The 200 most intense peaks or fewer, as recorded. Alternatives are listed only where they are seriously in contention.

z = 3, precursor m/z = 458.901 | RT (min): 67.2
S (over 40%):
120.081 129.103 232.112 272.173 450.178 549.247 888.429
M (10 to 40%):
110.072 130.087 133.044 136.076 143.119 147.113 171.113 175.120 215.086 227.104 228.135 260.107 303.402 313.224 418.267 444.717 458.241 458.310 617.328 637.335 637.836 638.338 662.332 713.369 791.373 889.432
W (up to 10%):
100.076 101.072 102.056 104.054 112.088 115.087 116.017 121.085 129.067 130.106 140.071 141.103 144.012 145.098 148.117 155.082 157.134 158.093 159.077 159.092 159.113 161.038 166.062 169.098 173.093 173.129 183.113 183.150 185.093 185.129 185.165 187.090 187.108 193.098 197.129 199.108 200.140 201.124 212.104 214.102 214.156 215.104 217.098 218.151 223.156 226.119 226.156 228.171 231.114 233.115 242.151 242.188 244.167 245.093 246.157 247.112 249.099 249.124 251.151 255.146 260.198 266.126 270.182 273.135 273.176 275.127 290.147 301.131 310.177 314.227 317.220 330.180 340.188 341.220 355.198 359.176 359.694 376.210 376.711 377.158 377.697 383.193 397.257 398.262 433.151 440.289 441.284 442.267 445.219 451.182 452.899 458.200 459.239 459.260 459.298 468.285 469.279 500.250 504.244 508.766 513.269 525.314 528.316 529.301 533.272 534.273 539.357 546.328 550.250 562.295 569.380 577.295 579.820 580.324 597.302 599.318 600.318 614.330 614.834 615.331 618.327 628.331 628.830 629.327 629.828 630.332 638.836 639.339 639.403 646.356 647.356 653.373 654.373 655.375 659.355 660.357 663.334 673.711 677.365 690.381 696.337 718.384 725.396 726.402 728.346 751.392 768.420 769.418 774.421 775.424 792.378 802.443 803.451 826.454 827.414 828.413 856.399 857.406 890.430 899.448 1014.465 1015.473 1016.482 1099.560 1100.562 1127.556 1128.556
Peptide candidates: {"C(+57.02)VVKPEIVC(+57.02)DR": "near certain"}
Molecular formula: C57H99N17O18S2
Monoisotopic mass: 1373.6795 Da
Share of listed intensity explained: 27%
Bond coverage: 9 of 10
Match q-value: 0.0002
Measured neutral mass: 1373.681 Da
Stretches of unproven order: C1-V2
Peak annotations: immonium E = 102.06, immonium R-NH3 = 112.09, a1 = 133.04, y1-NH3 = 158.09, y1 = 175.12, a2 = 232.11, a2 13C = 233.12, b2 = 260.11, y4(2+) = 275.13, y2 = 290.15, internal-PEI = 340.19, internal-KPE = 355.20, b3 = 359.18, y3-NH3 = 433.15, y7(2+) = 444.72, y7(2+) 13C = 445.22, y3 = 450.18, y3 13C = 451.18, parent-H2O(3+) = 452.90, internal-KPEI = 468.29, y8-NH3(2+) = 500.25, y8(2+) = 508.77, y4 = 549.25, y4 13C = 550.25, y10-NH3(2+) = 599.32, y5 = 662.33, y5 13C = 663.33, b6-NH3 = 696.34, b6 = 713.37, y6 = 791.37, y6 13C = 792.38, b7 = 826.45, y7 = 888.43, y7 13C = 889.43, y7 13C2 = 890.43

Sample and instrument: Sample species: Drosophila melanogaster. Proteins were subjected to digestion with trypsin. The method of fragmentation was HCD.